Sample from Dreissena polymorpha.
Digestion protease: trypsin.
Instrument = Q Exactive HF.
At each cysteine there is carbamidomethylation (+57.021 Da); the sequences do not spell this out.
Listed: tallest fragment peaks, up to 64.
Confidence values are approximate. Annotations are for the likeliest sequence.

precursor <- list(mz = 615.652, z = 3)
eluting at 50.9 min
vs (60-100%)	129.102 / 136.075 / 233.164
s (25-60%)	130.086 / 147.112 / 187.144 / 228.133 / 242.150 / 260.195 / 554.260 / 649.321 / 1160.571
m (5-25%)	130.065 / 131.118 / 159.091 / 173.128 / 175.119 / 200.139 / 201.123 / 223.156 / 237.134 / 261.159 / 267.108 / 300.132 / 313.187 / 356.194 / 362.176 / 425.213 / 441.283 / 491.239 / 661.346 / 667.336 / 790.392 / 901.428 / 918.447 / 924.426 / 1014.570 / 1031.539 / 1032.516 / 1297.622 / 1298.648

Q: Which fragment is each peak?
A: 147.112 = y1+ +K, 260.195 = y2+ +I, 661.346 = y6+, 790.392 = y7+ +E, 918.447 = y8+ +Q, 1031.539 = y9+ +I, 1160.571 = y10+ +E, 1297.622 = y11+ +H, 649.321 = y11++, 261.159 = b2+ +LF, 129.102 = y1-H2O+, 130.086 = y1-NH3+, 201.123 = y4-NH3++, 901.428 = y8-NH3+, 233.164 = a2+, 237.134 = int(VH), 242.150 = int(IQ), 267.108 = int(HE), 425.213 = int(STVH)

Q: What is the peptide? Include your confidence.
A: LFSTVHEIQEENSAIK 99%

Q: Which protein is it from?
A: Uncharacterized protein (DPMN_063415, A0A9D4HL40), residues 112 to 127.

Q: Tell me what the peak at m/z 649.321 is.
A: The m/z 649.321 peak is y11++, meaning the last 11 residues (HEIQEENSAIK), charge 2+.

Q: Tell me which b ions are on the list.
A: b2.

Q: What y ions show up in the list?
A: y1, y2, y6, y7, y8, y9, y10 and y11.